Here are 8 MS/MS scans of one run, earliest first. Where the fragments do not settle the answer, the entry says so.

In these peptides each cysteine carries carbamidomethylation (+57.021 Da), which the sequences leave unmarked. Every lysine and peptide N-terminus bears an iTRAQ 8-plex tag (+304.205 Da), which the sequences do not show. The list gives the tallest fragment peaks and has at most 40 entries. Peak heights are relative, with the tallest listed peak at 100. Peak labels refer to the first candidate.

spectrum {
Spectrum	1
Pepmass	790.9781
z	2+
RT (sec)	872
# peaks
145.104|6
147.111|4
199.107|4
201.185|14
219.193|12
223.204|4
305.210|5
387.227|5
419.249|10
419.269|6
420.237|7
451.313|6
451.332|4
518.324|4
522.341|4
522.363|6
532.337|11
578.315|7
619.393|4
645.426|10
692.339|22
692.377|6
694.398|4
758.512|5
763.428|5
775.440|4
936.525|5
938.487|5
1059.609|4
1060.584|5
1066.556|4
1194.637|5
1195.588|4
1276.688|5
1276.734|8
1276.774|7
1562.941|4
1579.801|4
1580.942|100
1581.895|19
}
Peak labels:
| m/z | ion |
|---|---|
| 1580.942 | precursor |
| 532.337 | b2 |
| 419.249 | b1 |
| 645.426 | b3 |
| 522.363 | y2 |
| 451.313 | y1 |
| 305.210 | intact tag |
| 758.512 | b4 |
| 936.525 | y6 |
| 694.398 | y4 |
| 1059.609 | b7 |
First choice: NLILQ(deam)GDAK 0.99
Molecular formula: C56[13C]14H121N17[15N]2O21
Calculated monoisotopic mass: 1579.9395 Da

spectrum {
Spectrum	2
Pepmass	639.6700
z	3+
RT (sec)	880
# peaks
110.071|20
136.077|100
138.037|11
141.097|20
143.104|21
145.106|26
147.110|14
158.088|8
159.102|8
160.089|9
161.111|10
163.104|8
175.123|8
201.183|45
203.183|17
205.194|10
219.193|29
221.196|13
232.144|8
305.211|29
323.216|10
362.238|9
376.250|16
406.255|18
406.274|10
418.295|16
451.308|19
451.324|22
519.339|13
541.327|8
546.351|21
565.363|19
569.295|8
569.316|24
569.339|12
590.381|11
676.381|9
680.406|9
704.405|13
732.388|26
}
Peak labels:
| m/z | ion |
|---|---|
| 136.077 | Y immonium |
| 305.211 | intact tag |
| 732.388 | b3 |
| 569.316 | b2 |
| 451.324 | y1 |
| 565.363 | y2 |
| 406.255 | b1 |
| 704.405 | a3 |
| 541.327 | a2 |
First choice: TYYIN(deam)GGYDNK 0.85 or TYYINGGYDNK at M+1 0.10
Molecular formula: C73[13C]14H129N19[15N]2O27
Calculated monoisotopic mass: 1915.9777 Da
From protein: Glucose-6-phosphate 1-dehydrogenase (Ahy_A06g027291, A0A445CN56)
Protein positions: 709-719

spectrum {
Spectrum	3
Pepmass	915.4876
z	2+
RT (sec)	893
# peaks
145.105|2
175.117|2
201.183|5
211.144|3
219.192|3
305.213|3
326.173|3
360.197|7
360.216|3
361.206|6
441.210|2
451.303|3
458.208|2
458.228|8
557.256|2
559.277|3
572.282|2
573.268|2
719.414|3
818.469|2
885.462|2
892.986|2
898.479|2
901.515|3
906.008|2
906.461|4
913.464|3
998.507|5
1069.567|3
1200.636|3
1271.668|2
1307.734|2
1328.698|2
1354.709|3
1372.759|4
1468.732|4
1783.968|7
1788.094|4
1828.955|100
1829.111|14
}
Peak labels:
| m/z | ion |
|---|---|
| 458.228 | y4 |
| 998.507 | b7-H2O |
| 1372.759 | b11 |
| 906.461 | precursor-H2O²⁺ |
| 1069.567 | b8-H2O |
| 1200.636 | b9 |
| 559.277 | y5 |
| 305.213 | intact tag |
| 1354.709 | b11-H2O |
| 1271.668 | b10 |
| 441.210 | y4-NH3 |
First choice: AHTDSVTAIATPIDN 0.55

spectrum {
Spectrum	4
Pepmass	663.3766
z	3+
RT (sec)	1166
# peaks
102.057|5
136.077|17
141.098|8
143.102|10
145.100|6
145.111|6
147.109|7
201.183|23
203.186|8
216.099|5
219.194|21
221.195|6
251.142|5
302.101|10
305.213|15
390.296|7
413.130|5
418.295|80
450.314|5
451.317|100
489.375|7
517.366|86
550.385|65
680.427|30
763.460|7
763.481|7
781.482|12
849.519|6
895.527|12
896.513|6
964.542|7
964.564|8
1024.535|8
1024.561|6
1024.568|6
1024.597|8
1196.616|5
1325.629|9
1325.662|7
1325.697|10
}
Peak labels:
| m/z | ion |
|---|---|
| 451.317 | y1 |
| 517.366 | b2 |
| 418.295 | b1 |
| 550.385 | y2 |
| 680.427 | b3 |
| 136.077 | Y immonium |
| 305.213 | intact tag |
| 781.482 | b4 |
| 895.527 | b5 |
| 302.101 | internal-EN(deam)G |
| 964.564 | y6 |
| 763.460 | b4-H2O |
| 489.375 | a2 |
| 390.296 | a1 |
| 1325.662 | b9 |
| 1024.561 | b6 |
| 849.519 | y5 |
| 216.099 | internal-TN |
| 102.057 | E immonium |
| 1196.616 | b8 |
First choice: LVYTNEN(deam)GEIVK 0.90
Molecular formula: C75[13C]14H146N20[15N]2O28
Calculated monoisotopic mass: 1987.1087 Da

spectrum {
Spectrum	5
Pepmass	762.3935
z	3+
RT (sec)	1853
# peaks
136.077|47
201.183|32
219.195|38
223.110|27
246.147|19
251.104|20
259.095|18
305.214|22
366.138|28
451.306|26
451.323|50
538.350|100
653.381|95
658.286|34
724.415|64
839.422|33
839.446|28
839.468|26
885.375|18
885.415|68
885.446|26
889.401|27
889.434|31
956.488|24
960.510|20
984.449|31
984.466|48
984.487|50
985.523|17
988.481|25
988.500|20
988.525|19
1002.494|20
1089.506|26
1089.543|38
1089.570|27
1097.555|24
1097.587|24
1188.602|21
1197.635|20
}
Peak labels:
| m/z | ion |
|---|---|
| 538.350 | y2 |
| 653.381 | y3 |
| 724.415 | y4 |
| 984.487 | y6 |
| 451.323 | y1 |
| 1097.587 | y7 |
| 305.214 | intact tag |
| 1188.602 | b9 |
| 985.523 | b7-NH3 |
First choice: LAQ(-nh3)SVTDGELEMADSK 0.35

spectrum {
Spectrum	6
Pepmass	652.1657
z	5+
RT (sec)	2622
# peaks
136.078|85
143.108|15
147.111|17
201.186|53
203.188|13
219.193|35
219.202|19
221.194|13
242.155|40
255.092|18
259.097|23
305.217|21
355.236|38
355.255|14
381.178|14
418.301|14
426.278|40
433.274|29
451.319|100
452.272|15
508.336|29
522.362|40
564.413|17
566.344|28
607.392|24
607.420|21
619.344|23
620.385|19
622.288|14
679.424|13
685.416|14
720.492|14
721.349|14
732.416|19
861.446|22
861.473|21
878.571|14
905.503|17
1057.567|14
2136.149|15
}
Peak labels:
| m/z | ion |
|---|---|
| 451.319 | y1 |
| 136.078 | Y immonium |
| 522.362 | y2 |
| 433.274 | b1 |
| 619.344 | b3 |
| 861.473 | b5 |
| 732.416 | b4 |
| 905.503 | y5 |
| 2136.149 | b17-NH3 |
| 685.416 | y3 |
First choice: QEGLEVLGWRPVPVNSSVVGYYAK at M+1 0.60 or QEGLEVLGWRPVPVN(deam)SSVVGYYAK 0.25

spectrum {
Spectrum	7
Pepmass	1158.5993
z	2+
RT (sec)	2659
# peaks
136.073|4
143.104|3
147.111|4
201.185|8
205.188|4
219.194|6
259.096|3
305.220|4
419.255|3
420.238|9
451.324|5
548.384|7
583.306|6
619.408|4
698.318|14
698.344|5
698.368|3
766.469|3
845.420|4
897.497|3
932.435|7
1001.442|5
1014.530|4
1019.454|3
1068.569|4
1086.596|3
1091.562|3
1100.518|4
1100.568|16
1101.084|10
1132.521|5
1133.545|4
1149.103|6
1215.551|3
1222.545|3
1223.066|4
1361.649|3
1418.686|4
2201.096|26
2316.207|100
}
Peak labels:
| m/z | ion |
|---|---|
| 1100.568 | b14²⁺ |
| 698.318 | b3 |
| 420.238 | b1 |
| 932.435 | b5 |
| 1149.103 | precursor-H2O²⁺ |
| 583.306 | b2 |
| 1001.442 | b6-H2O |
| 1418.686 | b10 |
| 619.408 | y3 |
| 136.073 | Y immonium |
| 1361.649 | b9 |
| 1019.454 | b6 |
| 766.469 | y4 |
| 1091.562 | b14-H2O²⁺ |
First choice: DYDFSSLTQGMFAKP at M+1 0.99
Molecular formula: C91[13C]14H159N23[15N]2O31S
Calculated monoisotopic mass: 2314.1765 Da

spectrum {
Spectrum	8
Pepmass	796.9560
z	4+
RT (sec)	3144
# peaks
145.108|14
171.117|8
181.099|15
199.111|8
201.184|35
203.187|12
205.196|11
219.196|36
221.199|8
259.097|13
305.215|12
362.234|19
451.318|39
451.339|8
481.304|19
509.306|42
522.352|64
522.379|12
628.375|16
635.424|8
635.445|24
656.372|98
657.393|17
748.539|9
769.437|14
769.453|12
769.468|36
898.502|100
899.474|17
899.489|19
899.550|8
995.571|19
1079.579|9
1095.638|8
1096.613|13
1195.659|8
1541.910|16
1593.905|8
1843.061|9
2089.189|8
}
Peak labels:
| m/z | ion |
|---|---|
| 898.502 | b5 |
| 656.372 | b3 |
| 522.352 | y2 |
| 509.306 | b2 |
| 451.318 | y1 |
| 635.445 | y3 |
| 481.304 | a2 |
| 362.234 | b1 |
| 628.375 | a3 |
| 1541.910 | y8 |
| 1096.613 | b7 |
| 769.453 | b4 |
| 305.215 | intact tag |
| 1195.659 | b8 |
First choice: GFFIEPTVFSNVKDDMLIAK at M+1 0.60 or GFFIEPTVFSN(deam)VKDDMLIAK 0.40
From protein: aldehyde dehydrogenase (NAD(+)) (Ahy_B01g054897, A0A445AUI1)
Protein positions: 417-436

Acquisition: Origin (species): Arachis hypogaea. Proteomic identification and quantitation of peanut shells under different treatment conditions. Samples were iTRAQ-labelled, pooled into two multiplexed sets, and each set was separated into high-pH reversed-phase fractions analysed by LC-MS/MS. Conditions of this sample: run type: fraction series; material: shell; extract: high-pH reversed-phase peptide fraction; itraq channels: mixed treatment conditions. The sample was digested using trypsin. The experiment used TripleTOF 5600 as its mass spectrometer.